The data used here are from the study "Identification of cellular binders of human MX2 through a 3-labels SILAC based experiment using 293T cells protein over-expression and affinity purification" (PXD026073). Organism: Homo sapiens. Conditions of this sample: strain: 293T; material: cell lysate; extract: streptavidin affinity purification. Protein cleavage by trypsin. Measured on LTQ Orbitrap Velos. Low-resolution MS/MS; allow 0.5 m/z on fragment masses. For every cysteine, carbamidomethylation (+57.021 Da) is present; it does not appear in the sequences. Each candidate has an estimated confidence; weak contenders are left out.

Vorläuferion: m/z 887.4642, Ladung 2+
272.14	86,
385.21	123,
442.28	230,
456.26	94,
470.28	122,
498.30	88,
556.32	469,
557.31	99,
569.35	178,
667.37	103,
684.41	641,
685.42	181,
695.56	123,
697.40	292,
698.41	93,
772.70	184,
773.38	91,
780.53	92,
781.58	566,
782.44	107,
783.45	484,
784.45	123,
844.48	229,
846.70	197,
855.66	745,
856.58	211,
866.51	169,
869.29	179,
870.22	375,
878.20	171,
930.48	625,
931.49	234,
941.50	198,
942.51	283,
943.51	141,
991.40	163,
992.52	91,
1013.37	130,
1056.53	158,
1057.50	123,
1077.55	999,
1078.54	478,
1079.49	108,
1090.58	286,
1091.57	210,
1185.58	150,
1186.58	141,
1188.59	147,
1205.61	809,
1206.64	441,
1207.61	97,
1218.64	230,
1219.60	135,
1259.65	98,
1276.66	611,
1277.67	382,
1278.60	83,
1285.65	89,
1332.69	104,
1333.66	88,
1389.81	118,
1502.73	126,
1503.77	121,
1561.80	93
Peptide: IVGDLAQFM(ox)VQNGLSR(+10) [very strong]
Mods: oxidation on M9 and a heavy SILAC label on R16; Monoisotopic mass: 1772.9119 Da; Mass error: +1.1 ppm; Explained intensity: 71%; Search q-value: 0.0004; From protein: Pyruvate carboxylase, mitochondrial (PC, P11498); Protein's organism: Homo sapiens; Measured neutral mass: 1772.914 Da; Residues whose order the peaks leave open: I1-V2, G3-D4, G13-L14, S15-R16
Peak identities: y9 1077.55, y10 1205.61, y6 684.41, y8 930.48, y11 1276.66, y14^2 781.58, y7 783.45, y9+i 1078.54, y5 556.32, y10+i 1206.64, y11+i 1277.67, b7 697.40, b10 1090.58, y8+i 931.49, b11 1218.64, y4 442.28, b8 844.48, b10+i 1091.57, y6+i 685.42, b6 569.35, b9 991.40, y10-NH3 1188.59, b11+i 1219.60, b14 1502.73, y7+i 784.45, b4 or y3 385.21, y12^2 695.56, a5 470.28, b14+i 1503.77, y12 1389.81, b12 1332.69, y6-NH3 667.37, y5+i 557.31, y11-NH3 1259.65, y14 1561.80, b7+i 698.41, b9+i 992.52, b12+i 1333.66, b5 498.30, y2 272.14